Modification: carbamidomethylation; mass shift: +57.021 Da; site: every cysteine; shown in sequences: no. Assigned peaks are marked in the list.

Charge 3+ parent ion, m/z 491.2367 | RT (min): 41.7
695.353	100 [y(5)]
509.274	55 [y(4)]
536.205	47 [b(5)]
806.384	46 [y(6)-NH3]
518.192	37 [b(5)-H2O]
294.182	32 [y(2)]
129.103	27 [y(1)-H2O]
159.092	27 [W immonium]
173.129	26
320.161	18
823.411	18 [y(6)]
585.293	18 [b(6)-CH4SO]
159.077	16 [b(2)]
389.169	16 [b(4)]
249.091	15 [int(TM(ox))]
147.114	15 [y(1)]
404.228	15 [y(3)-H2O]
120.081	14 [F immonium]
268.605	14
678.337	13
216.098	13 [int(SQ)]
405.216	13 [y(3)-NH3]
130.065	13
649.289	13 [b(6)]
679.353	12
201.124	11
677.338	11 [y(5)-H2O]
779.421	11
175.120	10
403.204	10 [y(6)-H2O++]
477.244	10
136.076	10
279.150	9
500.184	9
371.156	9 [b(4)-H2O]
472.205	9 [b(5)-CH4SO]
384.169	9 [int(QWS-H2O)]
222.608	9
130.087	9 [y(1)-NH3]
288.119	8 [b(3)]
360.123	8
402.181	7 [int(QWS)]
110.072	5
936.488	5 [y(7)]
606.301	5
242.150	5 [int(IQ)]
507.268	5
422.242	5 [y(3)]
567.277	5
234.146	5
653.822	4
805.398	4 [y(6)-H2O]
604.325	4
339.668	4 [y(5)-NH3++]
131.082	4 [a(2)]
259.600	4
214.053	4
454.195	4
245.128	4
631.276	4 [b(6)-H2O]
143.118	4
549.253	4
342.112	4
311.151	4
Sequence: TGETM(ox)IQWSQFK
Match confidence: 99%
Modifications: oxidation on M5
Chemical formula: C65H98N16O21S
Explained intensity: 72%
Residues the ladder does not order: T1-G2

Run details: The sample originates from Homo sapiens. Digestion was done with trypsin. The technique used to fragment the peptides was HCD.